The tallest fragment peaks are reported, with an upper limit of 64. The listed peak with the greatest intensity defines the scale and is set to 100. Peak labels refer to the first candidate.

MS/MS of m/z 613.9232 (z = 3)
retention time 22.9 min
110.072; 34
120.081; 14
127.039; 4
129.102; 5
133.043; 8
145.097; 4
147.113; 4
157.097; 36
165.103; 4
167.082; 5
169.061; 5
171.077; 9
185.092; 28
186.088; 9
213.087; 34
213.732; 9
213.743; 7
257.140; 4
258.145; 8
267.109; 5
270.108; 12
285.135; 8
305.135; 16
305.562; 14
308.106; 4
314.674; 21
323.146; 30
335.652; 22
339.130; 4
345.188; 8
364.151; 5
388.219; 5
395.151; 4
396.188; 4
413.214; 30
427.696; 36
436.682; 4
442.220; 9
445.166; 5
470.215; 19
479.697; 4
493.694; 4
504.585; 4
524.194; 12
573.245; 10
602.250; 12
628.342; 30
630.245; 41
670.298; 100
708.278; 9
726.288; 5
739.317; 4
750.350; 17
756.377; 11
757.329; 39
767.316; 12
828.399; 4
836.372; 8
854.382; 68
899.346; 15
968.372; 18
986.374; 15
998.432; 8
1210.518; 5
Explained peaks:
y1+ 147.11
y3+ 413.21
y4+ 573.25
y5+ 670.30
y5++ 335.65
y6+ 757.33
y7+ 854.38
y7++ 427.70
y9+ 998.43
y11+ 1210.52
b2+ 186.09
b3+ 323.15
b4+ 470.22
b5+ 630.25
b6++ 364.15
b8+ 899.35
b9+ 986.37
b9++ 493.69
y1-H2O+ 129.10
y2-H2O+ 258.15
y3-NH3+ 396.19
y6-H2O+ 739.32
y7-H2O+ 836.37
b2-NH3+ 169.06
b3-H2O+ 305.14
b9-H2O+ 968.37
a4+ 442.22
a5+ 602.25
int(SP-CO) 157.10
int(SP-H2O) 167.08
int(SP) 185.09
int(PD) 213.09
int(HF-CO) 257.14
int(HE) 267.11
int(PDG) 270.11
int(HF) 285.14
int(FC(cam)) 308.11
int(PC(cam)H) 395.15
int(HFC(cam)) 445.17
int(PC(cam)HE) 524.19
int(PSPC(cam)HE) 708.28
Imm-H 110.07
Imm-F 120.08
Imm-C(cam) 133.04
Best hit: GQHFC(cam)PDGSPSPC(cam)HEK
Assignment confidence: near certain
Also possible: none found
Modifications: carbamidomethylation on C5 and carbamidomethylation on C13
Formula: C76H110N24O26S2
Calculated monoisotopic mass: 1838.7465 Da
Error: +0.7 ppm
Intensity explained: 81%
Cleavages seen: 13 of 15
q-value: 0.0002

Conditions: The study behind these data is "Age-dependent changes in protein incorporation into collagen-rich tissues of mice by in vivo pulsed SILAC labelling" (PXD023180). The sample is from Mus musculus. Conditions of this sample: treatment: pulsed SILAC heavy lysine diet. The protease here was trypsin. Precursors were fragmented using HCD.